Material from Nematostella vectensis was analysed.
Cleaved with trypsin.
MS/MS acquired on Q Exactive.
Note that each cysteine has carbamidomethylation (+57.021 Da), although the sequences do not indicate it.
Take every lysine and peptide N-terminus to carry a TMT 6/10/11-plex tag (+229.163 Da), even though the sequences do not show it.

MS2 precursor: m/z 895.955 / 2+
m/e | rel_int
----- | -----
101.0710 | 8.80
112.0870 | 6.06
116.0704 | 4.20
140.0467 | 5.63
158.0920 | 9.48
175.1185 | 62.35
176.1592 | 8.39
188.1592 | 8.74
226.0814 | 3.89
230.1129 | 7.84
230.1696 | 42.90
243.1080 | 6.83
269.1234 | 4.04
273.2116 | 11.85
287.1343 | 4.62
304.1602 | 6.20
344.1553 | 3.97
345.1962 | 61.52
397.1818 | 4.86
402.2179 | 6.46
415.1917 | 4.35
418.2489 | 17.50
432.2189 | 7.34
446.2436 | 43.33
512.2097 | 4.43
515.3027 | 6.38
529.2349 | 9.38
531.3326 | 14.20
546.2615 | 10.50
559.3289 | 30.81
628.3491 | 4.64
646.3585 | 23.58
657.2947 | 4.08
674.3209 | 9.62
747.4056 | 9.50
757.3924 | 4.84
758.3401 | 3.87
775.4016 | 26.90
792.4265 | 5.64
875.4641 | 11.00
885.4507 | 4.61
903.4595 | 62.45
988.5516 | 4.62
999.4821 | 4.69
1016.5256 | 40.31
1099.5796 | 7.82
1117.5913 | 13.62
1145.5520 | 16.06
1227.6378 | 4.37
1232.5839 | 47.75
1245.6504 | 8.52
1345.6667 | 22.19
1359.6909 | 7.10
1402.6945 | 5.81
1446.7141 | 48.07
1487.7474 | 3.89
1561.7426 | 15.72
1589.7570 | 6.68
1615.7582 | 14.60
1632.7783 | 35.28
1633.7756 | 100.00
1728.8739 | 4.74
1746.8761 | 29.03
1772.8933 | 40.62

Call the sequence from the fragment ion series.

The precursor at m/z 895.955, charge 2+, has a neutral mass of 1789.895 Da.

y ions, from the C-terminus, starting at water plus a proton (19.018):
y1 175.1185: +156.1007 = R
y2 304.1602: +129.0417 = E
y3 432.2189: +128.0587 = Q
y4 546.2615: +114.0426 = N
y5 674.3209: +128.0594 = Q
y ion 1145.5520: +471.2311 = an unassigned stretch
y ion 1232.5839: +87.0319 = S
y ion 1345.6667: +113.0828 = L/I
y ion 1446.7141: +101.0474 = T
Delta (MH+ - last y): 344.19 = D with the terminal +229.16

b ions read from the N-terminal end; the starting point is a proton (1.007):
b1 345.1962: +344.1889 = D with the terminal +229.16
b2 446.2436: +101.0474 = T
b3 559.3289: +113.0853 = L/I
b4 646.3585: +87.0296 = S
b5 775.4016: +129.0431 = E
b6 903.4595: +128.0579 = Q
b8 1117.5913: +214.1318 = a gap that could be L/I + T
b9 1245.6504: +128.0591 = Q
b10 1359.6909: +114.0405 = N
b11 1487.7474: +128.0565 = Q
Difference between MH+ less water and the last b ion: 285.14 = a gap that could be E + R, or V + W

What the steps support is DTLSEQ[214.1318 Da]QNQER; they leave the rest open. L stands for leucine or isoleucine, which have the same mass.

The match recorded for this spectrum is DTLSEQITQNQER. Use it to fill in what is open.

The gap of 214.1318 is IT, calculated 214.132.
Peptide mass: 1789.901 Da (calculated).

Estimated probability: 0.99
Peak labels:
Q immonium: 101.0710
R-NH3 immonium: 112.0870
y1-NH3: 158.0920
y1: 175.1185
int TQ: 230.1129
whole tag: 230.1696
int QN: 243.1080
y2-NH3: 287.1343
y2: 304.1602
int TQN: 344.1553
b1: 345.1962
y3-NH3: 415.1917
a2: 418.2489
y3: 432.2189
b2: 446.2436
y4-NH3: 529.2349
a3: 531.3326
y4: 546.2615
b3: 559.3289
b4-H2O: 628.3491
b4: 646.3585
y5-NH3: 657.2947
y5: 674.3209
a5: 747.4056
b5-H2O: 757.3924
y6-NH3: 758.3401
b5: 775.4016
a6: 875.4641
b6-H2O: 885.4507
b6: 903.4595
y8-NH3: 999.4821
b8-H2O: 1099.5796
b8: 1117.5913
y9: 1145.5520
b9-H2O: 1227.6378
y10: 1232.5839
b9: 1245.6504
y11: 1345.6667
b10: 1359.6909
y12: 1446.7141
b11: 1487.7474